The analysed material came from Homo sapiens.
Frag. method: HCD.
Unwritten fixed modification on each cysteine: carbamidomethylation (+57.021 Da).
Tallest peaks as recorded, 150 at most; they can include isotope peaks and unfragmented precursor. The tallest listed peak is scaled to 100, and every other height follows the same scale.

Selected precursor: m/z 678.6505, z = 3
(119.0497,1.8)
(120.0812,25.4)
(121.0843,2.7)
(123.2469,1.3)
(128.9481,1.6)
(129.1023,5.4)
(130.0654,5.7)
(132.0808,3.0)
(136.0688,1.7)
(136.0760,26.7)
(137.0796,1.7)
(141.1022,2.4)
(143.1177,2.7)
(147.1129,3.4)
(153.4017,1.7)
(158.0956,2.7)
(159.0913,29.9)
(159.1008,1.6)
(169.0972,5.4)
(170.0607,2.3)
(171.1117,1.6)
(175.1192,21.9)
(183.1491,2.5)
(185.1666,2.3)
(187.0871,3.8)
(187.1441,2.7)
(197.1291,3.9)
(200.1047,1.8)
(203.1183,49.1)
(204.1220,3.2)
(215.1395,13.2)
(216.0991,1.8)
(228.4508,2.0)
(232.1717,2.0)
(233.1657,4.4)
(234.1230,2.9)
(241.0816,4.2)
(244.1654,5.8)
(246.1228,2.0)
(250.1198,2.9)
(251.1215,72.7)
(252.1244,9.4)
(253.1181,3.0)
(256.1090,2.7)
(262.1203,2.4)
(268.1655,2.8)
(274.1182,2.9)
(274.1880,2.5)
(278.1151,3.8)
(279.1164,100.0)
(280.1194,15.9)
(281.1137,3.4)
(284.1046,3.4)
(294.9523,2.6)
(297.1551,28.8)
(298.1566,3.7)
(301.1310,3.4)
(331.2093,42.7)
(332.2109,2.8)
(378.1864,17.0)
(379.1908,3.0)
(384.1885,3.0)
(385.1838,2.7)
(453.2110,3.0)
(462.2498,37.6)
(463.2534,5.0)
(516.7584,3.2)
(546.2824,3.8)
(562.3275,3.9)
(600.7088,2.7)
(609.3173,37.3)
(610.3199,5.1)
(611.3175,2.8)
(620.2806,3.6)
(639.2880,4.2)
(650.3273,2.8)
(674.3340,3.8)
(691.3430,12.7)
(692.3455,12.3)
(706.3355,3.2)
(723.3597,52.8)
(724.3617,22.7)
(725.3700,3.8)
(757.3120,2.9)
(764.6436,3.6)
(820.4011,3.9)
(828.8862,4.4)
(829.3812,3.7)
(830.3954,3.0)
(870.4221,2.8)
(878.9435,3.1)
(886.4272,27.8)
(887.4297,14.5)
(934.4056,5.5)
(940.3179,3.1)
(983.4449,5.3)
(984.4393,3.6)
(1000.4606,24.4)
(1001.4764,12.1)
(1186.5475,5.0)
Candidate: FMVPAQSSWNYNFMGVR, 99%
PTMs: none | Molecular formula: C93H132N24O24S2 | Theoretical neutral mass: 2032.9288 Da | Matched intensity: 75% | From protein: Pre-mRNA-processing-splicing factor 8 (PRPF8, Q6P2Q9) | Position in protein: 2271-2287 | Species: Homo sapiens
Assigned peaks: 120.08 is imm(F); 121.08 is imm(F) M+1; 136.08 is imm(Y); 137.08 is imm(Y) M+1; 141.10 is internal-PA-CO; 159.09 is imm(W); 169.10 is internal-PA; 175.12 is y1; 197.13 is internal-VP; 200.10 is internal-AQ; 216.10 is internal-QS; 234.12 is internal-NF-CO; 246.12 is internal-SW-CO; 250.12 is internal-NY-CO; 251.12 is a2; 252.12 is a2 M+1; 256.11 is internal-SW-H2O; 262.12 is internal-NF; 268.17 is internal-VPA; 274.12 is internal-SW; 274.19 is y2; 278.12 is internal-NY; 279.12 is b2; 280.12 is b2 M+1; 297.16 is internal-PAQ; 298.16 is internal-PAQ M+1; 301.13 is internal-WN; 331.21 is y3; 332.21 is y3 M+1; 378.19 is b3; 379.19 is b3 M+1; 384.19 is internal-PAQS; 462.25 is y4; 463.25 is y4 M+1; 609.32 is y5; 610.32 is y5 M+1; 611.32 is y5 M+2; 674.33 is b6; 706.34 is y6-NH3; 723.36 is y6; 724.36 is y6 M+1; 725.37 is y6 M+2; 828.89 is y14++; 829.38 is y14++ M+1; 830.40 is b8-H2O; 886.43 is y7; 887.43 is y7 M+1; 983.44 is y8-NH3; 1000.46 is y8; 1186.55 is y9